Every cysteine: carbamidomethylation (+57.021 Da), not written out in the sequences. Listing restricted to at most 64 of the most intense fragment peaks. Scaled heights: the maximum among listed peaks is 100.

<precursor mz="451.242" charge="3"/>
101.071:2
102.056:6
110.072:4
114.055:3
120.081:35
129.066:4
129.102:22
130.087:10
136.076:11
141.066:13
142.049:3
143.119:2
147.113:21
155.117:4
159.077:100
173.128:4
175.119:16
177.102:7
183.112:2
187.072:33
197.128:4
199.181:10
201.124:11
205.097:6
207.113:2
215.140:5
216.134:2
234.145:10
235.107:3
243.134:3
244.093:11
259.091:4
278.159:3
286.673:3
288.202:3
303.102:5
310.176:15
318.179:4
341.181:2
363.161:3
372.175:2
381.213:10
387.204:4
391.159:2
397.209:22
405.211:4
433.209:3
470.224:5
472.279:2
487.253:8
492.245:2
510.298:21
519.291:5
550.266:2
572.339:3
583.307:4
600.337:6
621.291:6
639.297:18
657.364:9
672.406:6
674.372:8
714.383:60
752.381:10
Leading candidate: TKEQILEEFSK
Posterior probability: 99%
Modifications: none | Explained intensity: 29% | Cleavages seen: 6 of 10 | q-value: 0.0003 | Source protein: Heterogeneous nuclear ribonucleoprotein Q (SYNCRIP, O60506) | Position in protein: 255-265 | Order not shown by the fragments: T1-Q4
Matched peaks: y1 147.113, y2 234.145, y3 381.213, y5 639.297, y6 752.381, b4 487.253, b5 600.337, y1-H2O 129.102, y1-NH3 130.087, y2-H2O 216.134, y4-H2O 492.245, y5-H2O 621.291, b3-H2O 341.181, b4-NH3 470.224, b5-NH3 583.307, a5 572.339, int. LEE 372.175, Q immonium 101.071, E immonium 102.056, F immonium 120.081
Probably mixed in: DAGFLSYK (2+), giving b2 187.072, b3 244.093, y2 310.176, b4 391.159, y3 397.209, y5 657.364, y6 714.383

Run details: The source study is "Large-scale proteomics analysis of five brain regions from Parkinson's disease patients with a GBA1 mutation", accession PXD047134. Organism(s): Homo sapiens. Recorded for this sample: material: brain tissue; clinical group: idiopathic Parkinson's disease. Digestion of the proteins employed trypsin. The mass spectrometer used was Q Exactive HF, with HCD as the fragmentation method.